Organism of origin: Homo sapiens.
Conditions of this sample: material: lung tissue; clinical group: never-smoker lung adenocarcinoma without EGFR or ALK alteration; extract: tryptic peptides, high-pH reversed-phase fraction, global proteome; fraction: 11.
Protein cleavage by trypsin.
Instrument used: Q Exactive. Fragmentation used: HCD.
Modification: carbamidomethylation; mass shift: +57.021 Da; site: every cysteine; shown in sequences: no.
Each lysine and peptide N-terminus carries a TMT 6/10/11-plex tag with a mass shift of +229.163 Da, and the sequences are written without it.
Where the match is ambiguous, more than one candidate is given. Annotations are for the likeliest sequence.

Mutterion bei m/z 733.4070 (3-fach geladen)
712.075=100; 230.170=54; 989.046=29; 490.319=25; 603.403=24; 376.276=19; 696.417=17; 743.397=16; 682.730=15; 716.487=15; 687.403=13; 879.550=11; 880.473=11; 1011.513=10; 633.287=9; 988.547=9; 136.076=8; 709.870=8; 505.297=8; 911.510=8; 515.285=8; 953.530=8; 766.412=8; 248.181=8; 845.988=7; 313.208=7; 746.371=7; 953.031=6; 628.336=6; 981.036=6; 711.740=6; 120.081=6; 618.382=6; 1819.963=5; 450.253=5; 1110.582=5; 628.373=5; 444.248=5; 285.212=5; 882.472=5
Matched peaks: {"376.276": "y1", "490.319": "y2", "603.403": "y3", "716.487": "y4", "879.550": "y5", "696.417": "y9 2+", "845.988": "y12 2+", "911.510": "y13 2+", "687.403": "y9-H2O 2+", "444.248": "b2-CH4SO", "515.285": "b3-CH4SO", "628.373": "b4-CH4SO", "743.397": "b5-CH4SO", "712.075": "precursor-CH4SO 3+", "136.076": "imm Y", "230.170": "tag ion"}
Rank 1: M(ox)MALDREVQYLLNK (90%) or MM(ox)ALDREVQYLLNK (10%)
These differ only in where the modification sits.
Modifications: oxidation on M1 | Formula: C91[13C]8H166N22[15N]2O27S2 | Calculated monoisotopic mass: 2197.2005 Da | Cleavages seen: 8 of 13 | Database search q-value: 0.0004 | Species: Homo sapiens | Measured neutral mass: 2197.199 Da